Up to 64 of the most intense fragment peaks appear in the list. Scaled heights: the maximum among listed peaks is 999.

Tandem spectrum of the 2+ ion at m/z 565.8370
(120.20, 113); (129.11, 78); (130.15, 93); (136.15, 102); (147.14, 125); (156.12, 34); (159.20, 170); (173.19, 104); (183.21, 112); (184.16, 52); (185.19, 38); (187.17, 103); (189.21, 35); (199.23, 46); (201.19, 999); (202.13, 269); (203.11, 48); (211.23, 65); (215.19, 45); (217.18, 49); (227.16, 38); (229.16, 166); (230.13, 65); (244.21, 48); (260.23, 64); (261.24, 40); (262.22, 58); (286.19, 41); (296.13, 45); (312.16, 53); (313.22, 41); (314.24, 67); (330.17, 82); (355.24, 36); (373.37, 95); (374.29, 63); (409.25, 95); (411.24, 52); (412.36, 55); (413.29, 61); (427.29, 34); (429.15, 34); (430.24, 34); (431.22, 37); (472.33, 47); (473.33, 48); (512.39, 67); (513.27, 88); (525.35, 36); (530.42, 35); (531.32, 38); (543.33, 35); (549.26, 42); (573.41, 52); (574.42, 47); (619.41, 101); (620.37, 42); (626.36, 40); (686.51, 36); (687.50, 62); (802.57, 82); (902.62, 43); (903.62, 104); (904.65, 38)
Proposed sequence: DLTDLTVLIK
Confidence: 0.99
Mods: none
Formula: C51H91N11O17
Precursor error: +0.0 ppm
Share of listed intensity explained: 39%
Cleavages seen: 8 of 9
From protein: Aconitate hydratase, mitochondrial (408446, A0A7M7R2P2)
Residues the ladder does not order: D1-L2
Peak annotations: 147.14 = y1+, 260.23 = y2+, 373.37 = y3+, 472.33 = y4+, 573.41 = y5+, 686.51 = y6+, 902.62 = y8+, 229.16 = b2+, 330.17 = b3+, 129.11 = y1-H2O+, 130.15 = y1-NH3+, 211.23 = b2-H2O+, 312.16 = b3-H2O+, 427.29 = b4-H2O+, 201.19 = a2+

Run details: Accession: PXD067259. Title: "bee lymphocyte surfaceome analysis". Sample organism: Apis mellifera. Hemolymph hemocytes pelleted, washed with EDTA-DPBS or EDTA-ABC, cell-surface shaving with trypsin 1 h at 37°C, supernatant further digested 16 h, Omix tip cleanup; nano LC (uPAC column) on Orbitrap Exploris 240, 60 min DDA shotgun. The sample: material: hemocytes; extract: cell-surface tryptic shaving peptides. The protease used was trypsin. Instrument and fragmentation method: Orbitrap Exploris 240, HCD. Fragments were measured at unit resolution, so match them within 0.5 m/z.